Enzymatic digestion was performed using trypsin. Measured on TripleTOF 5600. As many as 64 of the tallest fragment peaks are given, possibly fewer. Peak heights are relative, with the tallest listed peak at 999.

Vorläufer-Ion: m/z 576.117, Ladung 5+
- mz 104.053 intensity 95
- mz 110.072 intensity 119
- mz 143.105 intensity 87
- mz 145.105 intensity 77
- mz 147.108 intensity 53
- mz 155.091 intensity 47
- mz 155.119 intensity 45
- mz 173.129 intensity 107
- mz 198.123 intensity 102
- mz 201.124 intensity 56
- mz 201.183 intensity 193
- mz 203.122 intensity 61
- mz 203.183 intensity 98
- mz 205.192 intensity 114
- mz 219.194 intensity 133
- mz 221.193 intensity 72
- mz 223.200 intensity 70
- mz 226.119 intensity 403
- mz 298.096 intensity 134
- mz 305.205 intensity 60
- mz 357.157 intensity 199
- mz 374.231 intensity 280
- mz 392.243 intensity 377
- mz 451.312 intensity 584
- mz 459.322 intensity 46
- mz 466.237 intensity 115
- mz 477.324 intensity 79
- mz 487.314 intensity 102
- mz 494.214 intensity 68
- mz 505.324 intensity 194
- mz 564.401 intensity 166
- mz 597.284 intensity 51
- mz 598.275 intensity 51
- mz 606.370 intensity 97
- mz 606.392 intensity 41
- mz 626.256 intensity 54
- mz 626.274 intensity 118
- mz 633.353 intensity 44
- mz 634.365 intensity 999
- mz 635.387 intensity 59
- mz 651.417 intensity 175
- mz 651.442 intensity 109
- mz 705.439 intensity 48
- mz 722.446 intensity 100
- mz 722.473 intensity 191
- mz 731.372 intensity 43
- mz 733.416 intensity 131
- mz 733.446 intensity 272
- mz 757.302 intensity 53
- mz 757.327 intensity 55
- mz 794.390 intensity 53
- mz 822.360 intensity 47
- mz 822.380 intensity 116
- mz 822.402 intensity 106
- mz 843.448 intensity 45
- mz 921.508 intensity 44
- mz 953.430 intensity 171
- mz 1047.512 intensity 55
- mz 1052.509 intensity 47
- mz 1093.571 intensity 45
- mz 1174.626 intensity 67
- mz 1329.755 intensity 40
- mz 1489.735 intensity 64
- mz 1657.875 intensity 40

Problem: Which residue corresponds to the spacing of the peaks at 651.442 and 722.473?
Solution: They sit 71.031 apart, and that matches alanine (A) (residue mass 71.037).

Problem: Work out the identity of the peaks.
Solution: 634.365 b3 | 451.312 y1 | 226.119 int. PQ | 392.243 b1 | 733.446 b4 | 357.157 int. C[+57.0215]PV | 505.324 b2 | 722.473 y4 | 564.401 y2 | 298.096 int. HC[+57.0215] | 110.072 Imm-H | 651.442 y3 | 173.129 int. TV-CO | 198.123 int. PQ-CO | 487.314 b2-H2O | 606.370 a3 | 104.053 Imm-M | 477.324 a2 | 494.214 int. VHC[+57.0215]P | 1174.626 b9-H2O | 1489.735 b11 | 201.124 int. TV | 705.439 y4-NH3 | 1093.571 b8 | 843.448 b13 2+ | 921.508 b6

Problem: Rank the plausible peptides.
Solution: [+304.2054]-SLEVMGATVHC[+57.0215]PVPQMIASLK[+304.2054], probability 99%

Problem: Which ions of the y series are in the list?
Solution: y1, y2, y3 and y4.

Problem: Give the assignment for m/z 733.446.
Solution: At m/z 733.446: b4, corresponding to the first 4 residues (SLEV), charge 1+.